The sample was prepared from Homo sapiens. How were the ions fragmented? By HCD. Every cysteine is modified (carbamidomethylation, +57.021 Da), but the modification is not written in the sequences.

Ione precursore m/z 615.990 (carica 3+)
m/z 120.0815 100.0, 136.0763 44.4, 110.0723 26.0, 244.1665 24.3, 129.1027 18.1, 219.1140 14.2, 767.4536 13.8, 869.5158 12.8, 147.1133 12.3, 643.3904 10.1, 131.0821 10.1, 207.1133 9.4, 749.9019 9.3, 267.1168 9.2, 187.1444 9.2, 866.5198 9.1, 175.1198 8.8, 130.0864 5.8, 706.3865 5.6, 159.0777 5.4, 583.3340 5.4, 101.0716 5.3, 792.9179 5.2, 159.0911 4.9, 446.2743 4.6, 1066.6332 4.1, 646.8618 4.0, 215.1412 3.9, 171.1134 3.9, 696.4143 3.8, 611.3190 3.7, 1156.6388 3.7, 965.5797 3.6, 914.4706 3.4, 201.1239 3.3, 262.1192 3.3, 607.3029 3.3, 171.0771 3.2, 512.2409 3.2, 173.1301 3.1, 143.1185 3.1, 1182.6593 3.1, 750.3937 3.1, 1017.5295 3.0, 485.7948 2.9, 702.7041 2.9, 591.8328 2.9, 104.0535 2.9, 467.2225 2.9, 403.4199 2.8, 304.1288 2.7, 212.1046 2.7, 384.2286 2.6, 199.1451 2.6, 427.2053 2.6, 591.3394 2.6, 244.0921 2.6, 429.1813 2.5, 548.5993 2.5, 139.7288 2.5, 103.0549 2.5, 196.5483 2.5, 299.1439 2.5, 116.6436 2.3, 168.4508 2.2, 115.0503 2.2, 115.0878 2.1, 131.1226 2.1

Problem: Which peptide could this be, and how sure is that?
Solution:
* GGFSSTQDTVVALHALSR - high, 99%

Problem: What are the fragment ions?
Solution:
* 175.1198 = y1 +R
* 446.2743 = y4 +ALS
* 583.3340 = y5 +H
* 696.4143 = y6 +L
* 767.4536 = y7 +A
* 384.2286 = y7^2
* 866.5198 = y8 +V
* 965.5797 = y9 +V
* 1066.6332 = y10 +T
* 591.3394 = y11^2 +D
* 115.0503 = b2 +GG
* 262.1192 = b3 +F
* 792.9179 = b16^2
* 646.8618 = y12-NH3^2
* 101.0716 = imm Q
* 110.0723 = imm H
* 120.0815 = imm F

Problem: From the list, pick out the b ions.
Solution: b2, b3 and b16.

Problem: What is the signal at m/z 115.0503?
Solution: m/z 115.0503 is due to b2, that is, the first 2 residues (GG), charge 1+.